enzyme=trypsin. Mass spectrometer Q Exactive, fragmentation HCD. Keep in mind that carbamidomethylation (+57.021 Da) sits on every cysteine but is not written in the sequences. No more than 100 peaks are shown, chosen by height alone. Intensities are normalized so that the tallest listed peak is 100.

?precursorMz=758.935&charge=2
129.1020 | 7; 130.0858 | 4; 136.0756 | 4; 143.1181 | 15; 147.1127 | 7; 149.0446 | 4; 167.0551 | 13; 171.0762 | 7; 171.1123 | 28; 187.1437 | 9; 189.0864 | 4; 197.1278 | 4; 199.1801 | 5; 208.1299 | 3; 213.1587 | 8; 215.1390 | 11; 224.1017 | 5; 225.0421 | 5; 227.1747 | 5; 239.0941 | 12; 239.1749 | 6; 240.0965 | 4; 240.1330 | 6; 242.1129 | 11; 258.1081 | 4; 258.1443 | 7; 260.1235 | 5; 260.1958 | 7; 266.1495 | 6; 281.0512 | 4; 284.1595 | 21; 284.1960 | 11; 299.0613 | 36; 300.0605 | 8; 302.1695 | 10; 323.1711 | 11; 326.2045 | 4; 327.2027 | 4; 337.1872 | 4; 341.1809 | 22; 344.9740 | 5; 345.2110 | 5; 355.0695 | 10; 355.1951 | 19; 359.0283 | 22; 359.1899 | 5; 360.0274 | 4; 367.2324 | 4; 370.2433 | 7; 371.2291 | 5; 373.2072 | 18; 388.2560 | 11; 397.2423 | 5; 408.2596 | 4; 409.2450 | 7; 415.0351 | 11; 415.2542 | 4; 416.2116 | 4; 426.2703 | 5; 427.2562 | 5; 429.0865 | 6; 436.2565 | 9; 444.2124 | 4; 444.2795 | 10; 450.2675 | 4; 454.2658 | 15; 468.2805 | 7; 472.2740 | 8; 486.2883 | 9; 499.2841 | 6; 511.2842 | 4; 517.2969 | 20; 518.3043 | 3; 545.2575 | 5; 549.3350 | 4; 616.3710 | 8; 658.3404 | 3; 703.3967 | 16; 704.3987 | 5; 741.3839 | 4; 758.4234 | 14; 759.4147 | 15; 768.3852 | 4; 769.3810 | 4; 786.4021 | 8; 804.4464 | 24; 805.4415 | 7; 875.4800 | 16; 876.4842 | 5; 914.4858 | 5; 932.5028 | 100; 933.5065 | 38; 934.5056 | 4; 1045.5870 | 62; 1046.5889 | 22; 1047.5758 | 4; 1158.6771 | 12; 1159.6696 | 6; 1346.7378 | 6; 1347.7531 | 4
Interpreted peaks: 147.1127 = y1 +K | 260.1958 = y2 +L | 388.2560 = y3 +Q | 517.2969 = y4 +E | 616.3710 = y5 +V | 703.3967 = y6 +S | 804.4464 = y7 +T | 875.4800 = y8 +A | 932.5028 = y9 +G | 1045.5870 = y10 +L | 1158.6771 = y11 +L | 1346.7378 = y13 +ST | 171.1123 = b2 +VA | 258.1443 = b3 +S | 359.1899 = b4 +T | 472.2740 = b5 +L | 129.1020 = y1-H2O | 130.0858 = y1-NH3 | 370.2433 = y3-H2O | 371.2291 = y3-NH3 | 499.2841 = y4-H2O | 914.4858 = y9-H2O | 240.1330 = b3-H2O | 341.1809 = b4-H2O | 454.2658 = b5-H2O | 143.1181 = a2 | 444.2795 = a5 | 171.0762 = int(ST-H2O) | 187.1437 = int(TL-CO) | 189.0864 = int(ST) | 197.1278 = int(TL-H2O) | 199.1801 = int(LL-CO) | 215.1390 = int(TL) | 227.1747 = int(LL) | 240.0965 = int(EQ-H2O) | 242.1129 = int(AST-H2O) | 258.1081 = int(EQ) | 260.1235 = int(AST) | 284.1595 = int(STL-H2O) | 284.1960 = int(LLG) | 302.1695 = int(STL) | 373.2072 = int(ASTL) | 415.2542 = int(STLL) | 518.3043 = y4 isotope | 704.3987 = y6 isotope | 876.4842 = y8 isotope | 933.5065 = y9 isotope | 934.5056 = y9 2nd isotope | 1046.5889 = y10 isotope
Candidates, best first:
- VASTLLGATSVEQLK, probability 99%
Monoisotopic mass: 1515.8508 Da | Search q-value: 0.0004 | Measured neutral mass: 1515.855 Da